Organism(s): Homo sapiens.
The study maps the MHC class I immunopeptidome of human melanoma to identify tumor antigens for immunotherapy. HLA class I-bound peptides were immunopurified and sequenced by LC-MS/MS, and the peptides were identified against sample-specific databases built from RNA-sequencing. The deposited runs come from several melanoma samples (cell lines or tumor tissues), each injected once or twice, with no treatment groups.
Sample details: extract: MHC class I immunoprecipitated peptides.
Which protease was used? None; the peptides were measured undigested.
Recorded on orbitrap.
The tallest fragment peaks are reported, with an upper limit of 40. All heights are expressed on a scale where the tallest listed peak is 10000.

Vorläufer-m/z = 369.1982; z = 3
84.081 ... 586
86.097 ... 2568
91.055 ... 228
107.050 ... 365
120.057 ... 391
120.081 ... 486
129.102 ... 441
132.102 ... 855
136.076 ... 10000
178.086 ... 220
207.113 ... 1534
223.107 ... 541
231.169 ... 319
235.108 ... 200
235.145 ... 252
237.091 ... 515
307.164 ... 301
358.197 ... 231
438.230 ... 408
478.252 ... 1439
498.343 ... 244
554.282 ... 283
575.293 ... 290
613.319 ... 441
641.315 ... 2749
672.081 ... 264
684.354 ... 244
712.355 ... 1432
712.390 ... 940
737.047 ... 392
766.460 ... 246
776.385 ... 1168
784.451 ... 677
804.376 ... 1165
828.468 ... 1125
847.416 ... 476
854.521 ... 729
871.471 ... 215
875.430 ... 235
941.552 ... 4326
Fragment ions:
86.097,imm(L/I)
132.102,y1
136.076,imm(Y)
207.113,a2
231.169,y2
235.108,b2
478.252,int. SPRH
554.282,int. PRHY
575.293,b5
684.354,a6
712.355,b6
784.451,y6
847.416,a7
871.471,y7
875.430,b7
Proposed peptide: AYSPRHYVI (confident)
PTMs: none; Formula: C52H76N14O13; Explained intensity: 53%; Bond coverage: 6 of 8; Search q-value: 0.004; Protein's organism: Homo sapiens; Measured neutral mass: 1104.573 Da; Residues the ladder does not order: A1-Y2, P4-R5